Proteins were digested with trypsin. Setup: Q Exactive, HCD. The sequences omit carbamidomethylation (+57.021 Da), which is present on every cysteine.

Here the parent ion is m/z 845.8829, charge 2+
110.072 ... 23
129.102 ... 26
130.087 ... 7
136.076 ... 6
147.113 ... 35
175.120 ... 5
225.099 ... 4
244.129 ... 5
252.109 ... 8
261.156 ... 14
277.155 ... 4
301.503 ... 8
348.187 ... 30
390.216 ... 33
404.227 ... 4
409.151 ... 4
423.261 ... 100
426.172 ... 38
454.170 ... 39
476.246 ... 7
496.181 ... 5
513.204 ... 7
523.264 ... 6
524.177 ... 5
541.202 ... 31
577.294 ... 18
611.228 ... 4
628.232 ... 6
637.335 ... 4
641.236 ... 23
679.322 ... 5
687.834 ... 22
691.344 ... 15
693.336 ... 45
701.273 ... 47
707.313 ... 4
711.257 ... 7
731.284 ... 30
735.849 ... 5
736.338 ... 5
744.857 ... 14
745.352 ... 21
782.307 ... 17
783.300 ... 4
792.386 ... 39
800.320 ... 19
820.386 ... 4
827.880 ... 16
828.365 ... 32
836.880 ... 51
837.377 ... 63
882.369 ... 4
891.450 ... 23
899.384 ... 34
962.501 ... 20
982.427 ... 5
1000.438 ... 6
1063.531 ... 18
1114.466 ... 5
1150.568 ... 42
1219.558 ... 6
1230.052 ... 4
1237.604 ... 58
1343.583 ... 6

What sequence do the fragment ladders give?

The precursor's neutral mass is 1689.751 Da, given m/z 845.8829 and charge 2+.

y series, read from the C-terminus, starting from water plus a proton (19.018):
y1 147.113: +128.095 = K
y2 261.156: +114.043 = N
y3 348.187: +87.031 = S
y4 476.246: +128.059 = Q
y5 577.294: +101.048 = T
y6 691.344: +114.050 = N
y7 792.386: +101.042 = T
y8 891.450: +99.064 = V
y9 962.501: +71.051 = A
y10 1063.531: +101.030 = T
y11 1150.568: +87.037 = S
y12 1237.604: +87.036 = S
The whole peptide (MH+) lies 453.15 above the last y ion, matching residues left unassigned

b ions read from the N-terminal end; the starting point is a proton (1.007):
b 454.170: +453.163 = residues left unassigned
b 541.202: +87.032 = S
b 628.232: +87.030 = S
b 800.320: +172.088 = possibly A + T
b 899.384: +99.064 = V
b 1000.438: +101.054 = T
b 1114.466: +114.028 = N
b 1343.583: +229.117 = possibly Q + T
Subtract the last b ion from the whole peptide (MH+, less water): 329.16 = residues left unassigned

What the steps support is (453.163 Da)SSTAVTNTQSNK; they leave the rest open.

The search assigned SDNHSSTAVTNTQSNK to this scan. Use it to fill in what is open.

453.163: SDNH, 453.161 by calculation
Total: 1689.755 Da calculated, 1689.751 Da from the precursor.

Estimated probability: 0.99
Annotation:
  110.072 imm(H)
  129.102 y1-H2O
  130.087 y1-NH3
  147.113 y1
  225.099 int. HS
  244.129 y2-NH3
  252.109 int. NH
  261.156 y2
  348.187 y3
  426.172 a4
  454.170 b4
  476.246 y4
  513.204 a5
  523.264 y10-H2O++
  524.177 b5-NH3
  541.202 b5
  577.294 y5
  628.232 b6
  679.322 y13-NH3++
  687.834 y13++
  691.344 y6
  735.849 y14-H2O++
  736.338 y14-NH3++
  744.857 y14++
  745.352 y14++ isotope
  782.307 b8-H2O
  783.300 b8-NH3
  792.386 y7
  800.320 b8
  836.880 p-H2O++
  837.377 p-NH3++
  882.369 b9-NH3
  891.450 y8
  899.384 b9
  962.501 y9
  982.427 b10-H2O
  1000.438 b10
  1063.531 y10
  1114.466 b11
  1150.568 y11
  1237.604 y12
  1343.583 b13